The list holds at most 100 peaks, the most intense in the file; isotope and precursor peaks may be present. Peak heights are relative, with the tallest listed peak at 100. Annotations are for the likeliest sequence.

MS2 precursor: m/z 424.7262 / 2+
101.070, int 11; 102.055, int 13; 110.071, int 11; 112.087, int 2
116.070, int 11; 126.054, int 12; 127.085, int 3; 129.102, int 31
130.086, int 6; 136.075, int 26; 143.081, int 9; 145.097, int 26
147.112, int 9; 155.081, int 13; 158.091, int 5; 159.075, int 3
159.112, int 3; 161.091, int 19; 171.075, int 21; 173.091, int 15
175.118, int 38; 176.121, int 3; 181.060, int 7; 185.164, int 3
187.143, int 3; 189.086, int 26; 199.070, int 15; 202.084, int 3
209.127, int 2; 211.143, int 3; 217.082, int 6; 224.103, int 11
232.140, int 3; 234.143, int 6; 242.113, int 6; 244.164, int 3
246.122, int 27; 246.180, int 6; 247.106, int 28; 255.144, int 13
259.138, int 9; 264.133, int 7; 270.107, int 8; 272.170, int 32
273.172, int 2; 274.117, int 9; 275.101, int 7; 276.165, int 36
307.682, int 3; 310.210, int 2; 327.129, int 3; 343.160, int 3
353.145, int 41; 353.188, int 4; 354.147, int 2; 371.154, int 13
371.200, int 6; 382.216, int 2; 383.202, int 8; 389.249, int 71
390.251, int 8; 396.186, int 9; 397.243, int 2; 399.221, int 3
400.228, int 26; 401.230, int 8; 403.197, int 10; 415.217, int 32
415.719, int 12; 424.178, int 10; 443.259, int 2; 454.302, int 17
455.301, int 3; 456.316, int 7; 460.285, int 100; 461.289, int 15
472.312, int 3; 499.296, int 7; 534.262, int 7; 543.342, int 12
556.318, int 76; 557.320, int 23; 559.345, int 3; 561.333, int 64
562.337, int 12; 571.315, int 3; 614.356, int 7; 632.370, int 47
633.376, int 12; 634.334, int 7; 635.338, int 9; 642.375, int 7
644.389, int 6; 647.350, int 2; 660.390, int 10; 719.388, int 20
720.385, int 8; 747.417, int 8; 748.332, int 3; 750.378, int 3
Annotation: 175.118 is y1 +R, 276.165 is y2 +T, 389.249 is y3 +L, 460.285 is y4 +A, 561.333 is y5 +T, 632.370 is y6 +A, 217.082 is b2 +ES, 158.091 is y1-NH3, 259.138 is y2-NH3, 443.259 is y4-NH3, 614.356 is y6-H2O, 307.682 is y6-H2O++, 199.070 is b2-H2O, 270.107 is b3-H2O, 371.154 is b4-H2O, 102.055 is a1, 189.086 is a2, 112.087 is R-NH3 immonium, 176.121 is y1 isotope, 390.251 is y3 isotope, 461.289 is y4 isotope, 562.337 is y5 isotope, 633.376 is y6 isotope
Peptide: ESATALTR
Match confidence: very high
Competing matches: none
Modified residues: none; Molecular formula: C34H61N11O14; Precursor error: -2.5 ppm; Protein's organism: Vibrio cholerae; Neutral mass: 847.438 Da

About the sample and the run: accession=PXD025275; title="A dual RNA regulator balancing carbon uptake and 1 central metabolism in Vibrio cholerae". In terms of species, the sample is from Vibrio cholerae O1 biovar El Tor str. N16961. The digest was prepared with trypsin. Instrument and fragmentation method: Q Exactive Plus, HCD.